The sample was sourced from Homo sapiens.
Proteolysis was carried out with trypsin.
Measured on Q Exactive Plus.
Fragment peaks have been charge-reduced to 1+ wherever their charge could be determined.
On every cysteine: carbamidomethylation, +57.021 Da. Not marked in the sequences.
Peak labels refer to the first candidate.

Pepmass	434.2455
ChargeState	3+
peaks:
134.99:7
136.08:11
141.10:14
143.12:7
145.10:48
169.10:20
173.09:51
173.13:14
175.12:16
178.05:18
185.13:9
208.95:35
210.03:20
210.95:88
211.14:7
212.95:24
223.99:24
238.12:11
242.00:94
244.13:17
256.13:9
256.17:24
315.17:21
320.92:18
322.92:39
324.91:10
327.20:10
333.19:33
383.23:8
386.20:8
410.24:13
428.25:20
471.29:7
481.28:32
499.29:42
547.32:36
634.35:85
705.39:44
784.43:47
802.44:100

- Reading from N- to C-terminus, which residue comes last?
  R = arginine.

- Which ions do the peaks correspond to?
  m/z 141.10: internal-AP-CO
m/z 145.10: a2
m/z 169.10: internal-AP
m/z 173.09: b2
m/z 175.12: y1
m/z 185.13: internal-AL
m/z 238.12: internal-PAS-H2O
m/z 244.13: b3
m/z 256.13: internal-PAS
m/z 256.17: internal-AAL
m/z 315.17: b4
m/z 327.20: internal-AAAL
m/z 333.19: y3
m/z 410.24: b5-H2O
m/z 428.25: b5
m/z 471.29: a6
m/z 481.28: b6-H2O
m/z 499.29: b6
m/z 547.32: y5
m/z 634.35: y6
m/z 705.39: y7
m/z 784.43: y8-H2O
m/z 802.44: y8

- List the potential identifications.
  1) TAAALAPASLTSAR (confidence 99%)